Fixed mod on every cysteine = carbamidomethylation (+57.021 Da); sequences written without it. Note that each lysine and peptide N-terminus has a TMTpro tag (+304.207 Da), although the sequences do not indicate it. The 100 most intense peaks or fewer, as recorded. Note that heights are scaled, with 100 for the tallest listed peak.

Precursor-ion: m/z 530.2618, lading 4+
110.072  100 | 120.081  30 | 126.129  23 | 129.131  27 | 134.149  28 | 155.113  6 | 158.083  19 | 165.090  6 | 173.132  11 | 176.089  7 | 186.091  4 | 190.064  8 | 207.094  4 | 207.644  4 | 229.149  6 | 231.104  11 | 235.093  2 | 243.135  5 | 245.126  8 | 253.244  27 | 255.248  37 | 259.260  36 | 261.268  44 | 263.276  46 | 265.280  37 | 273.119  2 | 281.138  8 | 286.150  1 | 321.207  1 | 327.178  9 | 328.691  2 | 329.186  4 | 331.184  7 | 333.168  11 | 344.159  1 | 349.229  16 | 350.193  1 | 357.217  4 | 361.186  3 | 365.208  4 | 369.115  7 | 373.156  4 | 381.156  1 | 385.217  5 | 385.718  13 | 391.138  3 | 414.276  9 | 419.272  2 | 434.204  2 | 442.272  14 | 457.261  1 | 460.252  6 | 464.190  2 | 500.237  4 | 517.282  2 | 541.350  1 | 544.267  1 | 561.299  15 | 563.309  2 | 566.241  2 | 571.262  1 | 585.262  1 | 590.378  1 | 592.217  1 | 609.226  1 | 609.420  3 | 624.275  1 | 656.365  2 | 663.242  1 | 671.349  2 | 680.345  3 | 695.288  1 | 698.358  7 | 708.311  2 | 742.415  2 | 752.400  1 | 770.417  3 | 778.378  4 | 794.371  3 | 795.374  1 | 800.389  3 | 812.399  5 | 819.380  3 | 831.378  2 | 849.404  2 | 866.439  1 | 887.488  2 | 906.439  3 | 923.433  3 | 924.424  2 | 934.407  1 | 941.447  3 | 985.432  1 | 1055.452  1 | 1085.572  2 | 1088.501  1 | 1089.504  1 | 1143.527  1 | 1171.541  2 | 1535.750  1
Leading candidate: HVDNIM(+15.99)FENHTVADR, confident, 99%
Theoretical neutral mass: 2117.0285 Da | Precursor error: -4.9 ppm | Intensity explained: 38% | Backbone bonds with an ion: 11 of 14
Peaks accounted for:
ion	m/z
y3	361.186
y4	460.252
y5	561.299
y6	698.358
y7	812.399
y8	941.447
y9	1088.501
b1	442.272
b2	541.350
b3	656.365
b3++	328.691
b4	770.417
y2-NH3	273.119
y3-NH3	344.159
y5-NH3	544.267
y6-H2O	680.345
y8-H2O	923.433
y8-NH3	924.424
b4-H2O	752.400
b13-NH3++	906.439
a1	414.276
a4	742.415
H immonium	110.072
F immonium	120.081
tag reporter	126.129
tag reporter	129.131
tag reporter	134.149
y9 iso1	1089.504

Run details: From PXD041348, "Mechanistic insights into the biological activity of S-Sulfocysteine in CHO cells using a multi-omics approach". Sample source (organism): Cricetulus griseus. The sample: run type: fraction series; strain: CHO-K1 GS; material: cells; extract: tryptic peptides, high pH reversed-phase fraction; fraction: fraction 2. Proteins were cut into peptides with trypsin. Source instrument: timsTOF Pro.